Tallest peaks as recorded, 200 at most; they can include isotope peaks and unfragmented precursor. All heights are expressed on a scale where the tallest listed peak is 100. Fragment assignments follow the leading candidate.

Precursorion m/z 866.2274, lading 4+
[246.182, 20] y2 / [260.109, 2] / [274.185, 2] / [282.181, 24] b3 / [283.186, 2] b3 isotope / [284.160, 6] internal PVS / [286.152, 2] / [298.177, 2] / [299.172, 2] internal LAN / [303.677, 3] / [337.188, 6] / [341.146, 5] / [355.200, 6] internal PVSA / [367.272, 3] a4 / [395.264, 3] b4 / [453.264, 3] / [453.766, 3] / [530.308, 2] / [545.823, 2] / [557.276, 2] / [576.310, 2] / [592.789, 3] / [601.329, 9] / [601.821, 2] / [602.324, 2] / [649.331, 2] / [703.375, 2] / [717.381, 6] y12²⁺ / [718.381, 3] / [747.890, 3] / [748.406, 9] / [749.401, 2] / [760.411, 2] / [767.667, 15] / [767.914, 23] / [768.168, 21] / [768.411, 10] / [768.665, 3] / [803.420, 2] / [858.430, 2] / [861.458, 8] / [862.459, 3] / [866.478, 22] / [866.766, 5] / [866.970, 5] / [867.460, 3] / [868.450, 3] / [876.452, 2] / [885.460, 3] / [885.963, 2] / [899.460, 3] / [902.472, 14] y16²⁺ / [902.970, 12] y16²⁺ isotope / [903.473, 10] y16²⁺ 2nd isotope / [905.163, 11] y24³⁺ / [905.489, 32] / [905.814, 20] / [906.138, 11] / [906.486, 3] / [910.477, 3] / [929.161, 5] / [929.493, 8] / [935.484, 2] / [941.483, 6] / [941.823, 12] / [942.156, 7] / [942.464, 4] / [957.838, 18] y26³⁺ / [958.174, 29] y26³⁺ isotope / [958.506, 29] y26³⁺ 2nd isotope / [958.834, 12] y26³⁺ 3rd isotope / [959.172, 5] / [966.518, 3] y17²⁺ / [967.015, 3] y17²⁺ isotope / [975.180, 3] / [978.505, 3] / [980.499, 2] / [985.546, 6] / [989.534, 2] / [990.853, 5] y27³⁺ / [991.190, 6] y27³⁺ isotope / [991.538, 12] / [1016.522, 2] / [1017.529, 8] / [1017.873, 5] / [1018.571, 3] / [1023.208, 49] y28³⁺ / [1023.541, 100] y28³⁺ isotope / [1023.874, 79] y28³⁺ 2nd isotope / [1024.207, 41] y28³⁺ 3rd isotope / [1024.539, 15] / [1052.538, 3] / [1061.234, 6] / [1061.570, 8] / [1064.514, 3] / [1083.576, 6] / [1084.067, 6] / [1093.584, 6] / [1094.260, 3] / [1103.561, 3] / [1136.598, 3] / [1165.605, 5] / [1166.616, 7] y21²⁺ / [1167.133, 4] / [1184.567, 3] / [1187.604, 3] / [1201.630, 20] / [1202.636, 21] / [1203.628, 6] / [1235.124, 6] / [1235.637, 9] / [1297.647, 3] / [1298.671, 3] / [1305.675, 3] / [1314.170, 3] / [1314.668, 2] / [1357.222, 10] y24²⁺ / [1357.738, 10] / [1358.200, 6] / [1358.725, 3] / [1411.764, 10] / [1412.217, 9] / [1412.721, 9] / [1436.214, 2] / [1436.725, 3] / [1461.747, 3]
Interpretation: ALPLPVSAPFHSSLLKPASDQLRDYLANVDVK, probability 90%
Formula: C158H253N41O46
Error: +2.5 ppm
Intensity explained: 47%
Cleavages seen: 10 of 31
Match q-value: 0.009

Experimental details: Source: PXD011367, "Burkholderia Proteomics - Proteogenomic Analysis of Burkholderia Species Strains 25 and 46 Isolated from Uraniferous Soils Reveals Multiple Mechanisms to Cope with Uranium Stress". Sample from Burkholderia sp. H5.7(2011). Experimental condition: strain: SRS-46; genome: SAMN08567954; material: cells; treatment: untreated (no uranium); dose: 0 µM uranium; time: 1 day; medium: 4 M medium with 0.04% yeast extract. Cleavage enzyme: trypsin. Instrument | Q Exactive.